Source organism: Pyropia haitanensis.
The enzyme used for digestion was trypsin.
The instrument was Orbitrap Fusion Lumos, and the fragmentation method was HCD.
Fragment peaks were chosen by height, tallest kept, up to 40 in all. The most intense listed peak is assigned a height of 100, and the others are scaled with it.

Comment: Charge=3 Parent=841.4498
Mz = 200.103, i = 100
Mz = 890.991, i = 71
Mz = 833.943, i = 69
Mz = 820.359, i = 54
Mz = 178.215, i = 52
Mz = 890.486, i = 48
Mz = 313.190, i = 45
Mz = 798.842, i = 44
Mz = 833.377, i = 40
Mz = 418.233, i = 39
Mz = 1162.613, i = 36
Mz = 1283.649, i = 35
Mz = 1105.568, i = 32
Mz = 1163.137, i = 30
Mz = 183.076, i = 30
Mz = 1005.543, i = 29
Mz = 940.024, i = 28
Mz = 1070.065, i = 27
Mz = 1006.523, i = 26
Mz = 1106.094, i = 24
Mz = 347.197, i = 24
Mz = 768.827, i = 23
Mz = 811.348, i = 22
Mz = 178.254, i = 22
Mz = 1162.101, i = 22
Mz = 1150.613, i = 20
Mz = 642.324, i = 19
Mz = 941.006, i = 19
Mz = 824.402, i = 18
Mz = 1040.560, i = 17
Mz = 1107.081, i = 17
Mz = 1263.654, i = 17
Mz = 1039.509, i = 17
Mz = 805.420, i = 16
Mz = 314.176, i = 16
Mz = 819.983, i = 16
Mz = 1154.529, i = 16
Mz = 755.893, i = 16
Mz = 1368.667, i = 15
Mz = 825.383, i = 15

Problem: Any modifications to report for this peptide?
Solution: No reportable modification.

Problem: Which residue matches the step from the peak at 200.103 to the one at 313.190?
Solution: Peak-to-peak difference 113.087; matches leucine or isoleucine (L/I), residue mass 113.084.

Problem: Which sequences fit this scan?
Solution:
* AQLAEMVIGVARPPTAEEAAVAAEK | secure

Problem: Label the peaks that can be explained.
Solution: 347.197 y3 | 418.233 y4 | 1283.649 y13 | 642.324 y13 2+ | 755.893 y15 2+ | 805.420 y16 2+ | 833.943 y17 2+ | 890.486 y18 2+ | 940.024 y19 2+ | 1005.543 y20 2+ | 1070.065 y21 2+ | 1105.568 y22 2+ | 1162.101 y23 2+ | 200.103 b2 | 313.190 b3 | 183.076 b2-NH3 | 890.991 y18 2+ M+1 | 1162.613 y23 2+ M+1